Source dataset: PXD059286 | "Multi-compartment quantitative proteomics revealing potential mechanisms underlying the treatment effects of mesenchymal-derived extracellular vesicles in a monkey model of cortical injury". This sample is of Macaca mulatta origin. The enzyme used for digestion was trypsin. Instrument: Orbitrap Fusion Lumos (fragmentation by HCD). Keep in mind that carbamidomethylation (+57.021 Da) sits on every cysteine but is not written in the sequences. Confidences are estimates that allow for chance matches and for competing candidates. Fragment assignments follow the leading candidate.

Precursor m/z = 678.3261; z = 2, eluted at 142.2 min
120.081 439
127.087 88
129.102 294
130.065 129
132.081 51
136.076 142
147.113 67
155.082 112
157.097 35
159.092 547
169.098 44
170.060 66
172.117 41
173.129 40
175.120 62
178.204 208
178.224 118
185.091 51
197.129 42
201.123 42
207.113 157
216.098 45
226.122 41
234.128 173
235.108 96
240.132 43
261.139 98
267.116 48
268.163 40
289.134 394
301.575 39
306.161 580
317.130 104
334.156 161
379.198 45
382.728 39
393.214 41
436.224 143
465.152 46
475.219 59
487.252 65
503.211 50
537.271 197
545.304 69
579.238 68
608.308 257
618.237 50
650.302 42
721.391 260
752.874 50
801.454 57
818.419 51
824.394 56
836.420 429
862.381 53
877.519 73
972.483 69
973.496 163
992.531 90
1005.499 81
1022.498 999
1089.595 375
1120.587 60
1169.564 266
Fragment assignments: 147.113 is y1 | 379.198 is y3 | 436.224 is y4 | 537.271 is y5 | 608.308 is y6 | 721.391 is y7 | 836.420 is y8 | 1022.498 is y9 | 1169.564 is y10 | 334.156 is b2 | 129.102 is y1-H2O | 306.161 is a2 | 120.081 is imm F | 159.092 is imm W
Best hit: WFWDLATGTMK, very strong, 99%
PTMs: none | Theoretical neutral mass: 1354.6380 Da | Error: -0.3 ppm | Share of listed intensity explained: 52% | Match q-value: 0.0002 | Observed mass: 1354.638 Da